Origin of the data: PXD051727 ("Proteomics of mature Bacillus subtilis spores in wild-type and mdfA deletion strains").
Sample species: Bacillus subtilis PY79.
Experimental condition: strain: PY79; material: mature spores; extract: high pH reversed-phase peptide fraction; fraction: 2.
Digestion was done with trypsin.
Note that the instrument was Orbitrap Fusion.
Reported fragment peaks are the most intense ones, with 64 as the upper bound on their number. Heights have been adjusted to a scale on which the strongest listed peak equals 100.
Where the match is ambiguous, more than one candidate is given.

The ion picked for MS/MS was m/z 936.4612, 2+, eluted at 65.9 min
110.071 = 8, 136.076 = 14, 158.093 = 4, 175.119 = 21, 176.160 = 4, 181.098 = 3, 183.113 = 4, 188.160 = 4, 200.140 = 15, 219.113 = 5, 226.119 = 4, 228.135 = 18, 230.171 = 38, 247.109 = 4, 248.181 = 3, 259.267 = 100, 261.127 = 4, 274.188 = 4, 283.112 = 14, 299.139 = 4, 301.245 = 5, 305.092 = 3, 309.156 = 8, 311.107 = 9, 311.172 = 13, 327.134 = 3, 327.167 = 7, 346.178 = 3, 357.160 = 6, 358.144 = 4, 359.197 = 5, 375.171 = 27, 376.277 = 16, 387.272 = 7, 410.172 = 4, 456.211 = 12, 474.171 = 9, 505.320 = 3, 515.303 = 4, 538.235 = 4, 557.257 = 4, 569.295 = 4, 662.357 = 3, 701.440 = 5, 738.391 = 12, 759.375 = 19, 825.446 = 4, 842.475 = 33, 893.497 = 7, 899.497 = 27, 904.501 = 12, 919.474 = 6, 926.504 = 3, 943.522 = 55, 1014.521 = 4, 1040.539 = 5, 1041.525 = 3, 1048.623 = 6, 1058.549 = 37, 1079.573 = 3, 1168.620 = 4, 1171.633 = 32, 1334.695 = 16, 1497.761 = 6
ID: NLM[Oxidation]YYIDTPTQEIVR (prob. 0.99)
Elemental formula: C83H130N20O27S
Calculated mass: 1870.9135 Da
Precursor mass error: -3.0 ppm
Matched intensity: 55%
Bond coverage: 10 of 14
Organism: Bacillus subtilis
Observed mass: 1870.908 Da
Stretches of unproven order: N1-L2, P9-E12
Matched peaks: 136.08 = immonium Y, 158.09 = y1-NH3, 175.12 = y1, 200.14 = a2, 228.14 = b2, 261.13 = internal-LM[Oxidation], 274.19 = y2, 283.11 = internal-M[Oxidation]Y-CO, 299.14 = internal-YY-CO, 309.16 = internal-PTQ-H2O, 311.11 = internal-M[Oxidation]Y, 311.17 = b3-CH4SO, 327.13 = internal-YY, 327.17 = internal-PTQ, 357.16 = b3-H2O, 358.14 = b3-NH3, 375.17 = b3, 387.27 = y3, 456.21 = internal-PTQE, 474.17 = internal-M[Oxidation]YY, 538.24 = b4, 569.30 = internal-PTQEI, 825.45 = y7-NH3, 842.48 = y7, 926.50 = y8-NH3, 943.52 = y8, 1040.54 = y9-H2O, 1041.53 = y9-NH3, 1058.55 = y9, 1171.63 = y10, 1334.70 = y11, 1497.76 = y12